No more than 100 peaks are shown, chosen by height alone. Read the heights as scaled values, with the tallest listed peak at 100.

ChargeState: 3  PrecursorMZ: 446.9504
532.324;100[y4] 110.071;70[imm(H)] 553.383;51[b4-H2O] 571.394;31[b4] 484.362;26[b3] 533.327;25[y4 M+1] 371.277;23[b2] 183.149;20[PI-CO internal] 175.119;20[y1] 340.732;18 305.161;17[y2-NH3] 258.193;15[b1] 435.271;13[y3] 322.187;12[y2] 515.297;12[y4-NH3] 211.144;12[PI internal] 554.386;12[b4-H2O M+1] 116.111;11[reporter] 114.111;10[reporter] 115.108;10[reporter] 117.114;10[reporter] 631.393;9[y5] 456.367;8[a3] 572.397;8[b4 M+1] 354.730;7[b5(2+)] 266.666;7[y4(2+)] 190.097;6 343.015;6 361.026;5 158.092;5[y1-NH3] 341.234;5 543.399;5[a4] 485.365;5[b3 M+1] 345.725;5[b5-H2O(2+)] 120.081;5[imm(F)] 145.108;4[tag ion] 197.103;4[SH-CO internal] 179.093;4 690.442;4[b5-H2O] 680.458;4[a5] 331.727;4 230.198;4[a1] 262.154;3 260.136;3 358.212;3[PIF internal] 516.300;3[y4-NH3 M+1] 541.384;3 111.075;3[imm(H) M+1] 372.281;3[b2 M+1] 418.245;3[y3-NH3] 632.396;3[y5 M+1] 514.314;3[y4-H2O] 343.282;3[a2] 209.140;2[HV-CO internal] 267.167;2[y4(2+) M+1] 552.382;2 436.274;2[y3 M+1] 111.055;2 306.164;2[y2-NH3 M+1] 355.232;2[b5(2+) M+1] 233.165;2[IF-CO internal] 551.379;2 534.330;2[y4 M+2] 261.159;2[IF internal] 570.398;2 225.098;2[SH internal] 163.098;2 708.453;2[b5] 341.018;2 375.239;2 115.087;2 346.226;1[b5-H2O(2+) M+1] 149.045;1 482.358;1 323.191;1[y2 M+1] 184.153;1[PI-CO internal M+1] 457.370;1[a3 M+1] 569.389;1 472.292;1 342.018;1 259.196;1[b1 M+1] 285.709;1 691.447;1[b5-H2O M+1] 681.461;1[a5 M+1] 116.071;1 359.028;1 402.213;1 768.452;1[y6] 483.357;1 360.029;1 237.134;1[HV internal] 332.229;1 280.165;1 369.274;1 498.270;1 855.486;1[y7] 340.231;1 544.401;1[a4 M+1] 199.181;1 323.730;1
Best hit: (+144.10)-LLLSHVPIFR
Conf.: very strong
Modifications: an iTRAQ 4-plex tag on the N-terminus; Chemical formula: C62[13C]3H107N16[15N]O13; Theoretical neutral mass: 1337.8305 Da; Mass error: -0.9 ppm; Matched intensity: 87%; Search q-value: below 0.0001; Taxon: Mus musculus; Residues whose order the peaks leave open: none

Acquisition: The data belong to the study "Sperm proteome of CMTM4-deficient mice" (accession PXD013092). This one is from Mus musculus. The sample: material: sperm; itraq mix: Cmtm4 knockout and wild type. Protease used: trypsin. Analysis was carried out on Q Exactive.